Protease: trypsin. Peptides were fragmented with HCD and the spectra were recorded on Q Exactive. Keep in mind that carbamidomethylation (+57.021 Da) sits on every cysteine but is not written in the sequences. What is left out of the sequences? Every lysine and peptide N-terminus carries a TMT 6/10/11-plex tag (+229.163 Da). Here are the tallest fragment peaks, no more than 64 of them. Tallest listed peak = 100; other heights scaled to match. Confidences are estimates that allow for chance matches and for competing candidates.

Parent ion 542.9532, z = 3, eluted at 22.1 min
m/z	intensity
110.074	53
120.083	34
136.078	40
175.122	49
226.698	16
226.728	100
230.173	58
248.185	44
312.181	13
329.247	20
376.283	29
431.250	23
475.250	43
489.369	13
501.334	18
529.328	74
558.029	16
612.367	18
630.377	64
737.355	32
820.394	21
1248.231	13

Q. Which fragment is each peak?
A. 175.122: y1 +R | 312.181: y2 +H | 475.250: y3 +Y | 737.355: y5 +FD | 329.247: b1 +V | 529.328: b3 +AE | 630.377: b4 +T | 820.394: y6-CH4SO | 612.367: b4-H2O | 501.334: a3 | 110.074: immonium H | 120.083: immonium F | 136.078: immonium Y | 230.173: cleaved tag

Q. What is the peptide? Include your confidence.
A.
* VAETLM(ox)FDYHR, probability 99%

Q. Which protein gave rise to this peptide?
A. UDP-glucuronic acid decarboxylase 3 (UXS3, Q9FIE8), residues 179 to 189 (not unique: other genes encoding it, 4).